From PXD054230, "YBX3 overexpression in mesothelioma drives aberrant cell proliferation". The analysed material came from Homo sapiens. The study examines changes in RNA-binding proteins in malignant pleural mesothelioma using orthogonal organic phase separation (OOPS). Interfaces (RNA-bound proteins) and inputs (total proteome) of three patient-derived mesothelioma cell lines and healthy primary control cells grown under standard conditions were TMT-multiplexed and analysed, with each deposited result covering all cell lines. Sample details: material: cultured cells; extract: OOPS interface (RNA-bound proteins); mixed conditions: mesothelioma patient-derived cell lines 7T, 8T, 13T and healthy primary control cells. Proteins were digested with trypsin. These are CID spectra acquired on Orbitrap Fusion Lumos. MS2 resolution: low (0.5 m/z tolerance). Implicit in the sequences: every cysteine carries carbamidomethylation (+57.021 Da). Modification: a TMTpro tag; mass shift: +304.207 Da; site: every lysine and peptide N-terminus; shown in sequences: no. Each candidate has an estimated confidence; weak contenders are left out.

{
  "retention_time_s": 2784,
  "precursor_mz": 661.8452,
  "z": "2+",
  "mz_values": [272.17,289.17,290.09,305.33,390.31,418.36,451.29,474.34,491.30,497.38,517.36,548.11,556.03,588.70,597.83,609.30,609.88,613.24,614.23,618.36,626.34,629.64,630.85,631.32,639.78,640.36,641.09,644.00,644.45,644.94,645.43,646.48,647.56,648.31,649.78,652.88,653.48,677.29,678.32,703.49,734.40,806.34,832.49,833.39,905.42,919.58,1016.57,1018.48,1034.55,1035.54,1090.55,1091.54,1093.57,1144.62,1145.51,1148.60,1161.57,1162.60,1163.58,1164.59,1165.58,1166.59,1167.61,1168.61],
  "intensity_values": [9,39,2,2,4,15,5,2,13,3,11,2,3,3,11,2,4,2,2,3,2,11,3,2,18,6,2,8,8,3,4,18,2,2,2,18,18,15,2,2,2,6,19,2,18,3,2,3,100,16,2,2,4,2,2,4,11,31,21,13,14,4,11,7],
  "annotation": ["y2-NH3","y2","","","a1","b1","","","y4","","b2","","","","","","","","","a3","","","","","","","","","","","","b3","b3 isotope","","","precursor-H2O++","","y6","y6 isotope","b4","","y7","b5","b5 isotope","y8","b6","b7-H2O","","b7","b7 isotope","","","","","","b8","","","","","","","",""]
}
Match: LVEGESDNR (99%)
Elemental formula: C48[13C]7H92N14[15N]2O21 | Monoisotopic mass: 1321.6798 Da | Backbone bonds with an ion: 8 of 8 | From protein: Metastasis-associated protein MTA2 (MTA2, O94776) | Stretches of unproven order: none